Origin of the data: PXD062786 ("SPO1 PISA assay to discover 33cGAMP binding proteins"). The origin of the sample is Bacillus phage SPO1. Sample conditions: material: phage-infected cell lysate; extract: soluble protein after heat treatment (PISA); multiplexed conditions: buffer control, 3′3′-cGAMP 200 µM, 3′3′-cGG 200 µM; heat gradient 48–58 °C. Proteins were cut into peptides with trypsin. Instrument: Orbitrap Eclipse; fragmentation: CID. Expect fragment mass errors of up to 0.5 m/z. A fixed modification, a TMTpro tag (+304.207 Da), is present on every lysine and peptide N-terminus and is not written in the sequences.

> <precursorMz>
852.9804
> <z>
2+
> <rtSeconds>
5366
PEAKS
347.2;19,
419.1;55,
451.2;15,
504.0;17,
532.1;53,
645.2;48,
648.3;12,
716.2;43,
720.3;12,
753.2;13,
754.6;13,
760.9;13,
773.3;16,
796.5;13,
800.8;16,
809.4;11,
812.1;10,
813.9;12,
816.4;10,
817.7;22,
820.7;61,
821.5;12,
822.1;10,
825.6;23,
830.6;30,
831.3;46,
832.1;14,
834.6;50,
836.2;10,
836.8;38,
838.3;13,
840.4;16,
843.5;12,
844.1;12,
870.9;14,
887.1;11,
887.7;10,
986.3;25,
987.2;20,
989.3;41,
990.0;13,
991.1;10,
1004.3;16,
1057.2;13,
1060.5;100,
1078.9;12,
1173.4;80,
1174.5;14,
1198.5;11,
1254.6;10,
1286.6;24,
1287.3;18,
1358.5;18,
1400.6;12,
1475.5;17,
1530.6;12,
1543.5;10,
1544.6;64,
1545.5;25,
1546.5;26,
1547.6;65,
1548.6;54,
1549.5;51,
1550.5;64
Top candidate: NIIAGNVATAEATR - 99%
PTMs: only the fixed ones | Monoisotopic mass: 1703.9491 Da | Precursor mass error: -1.7 ppm | Matched intensity: 37% | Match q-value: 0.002 | Measured neutral mass: 1703.946 Da | Specificity: one end was not made by the enzyme | Order not fixed by the main ion series: T9-E11, A12-T13
Peak labels: 1060.5 is y11+ | 1173.4 is y12+ | 419.1 is b1+ | 532.1 is b2+ | 645.2 is b3+ | 716.2 is b4+ | 989.3 is y10+ | 986.3 is b7+ | 1286.6 is y13+ | 987.2 is b7+ isotope | 347.2 is y3+ | 1358.5 is b11+ | 504.0 is a2+ | 773.3 is b5+ | 1174.5 is y12+ isotope | 648.3 is y6+ | 1530.6 is b13+ | 887.1 is b6+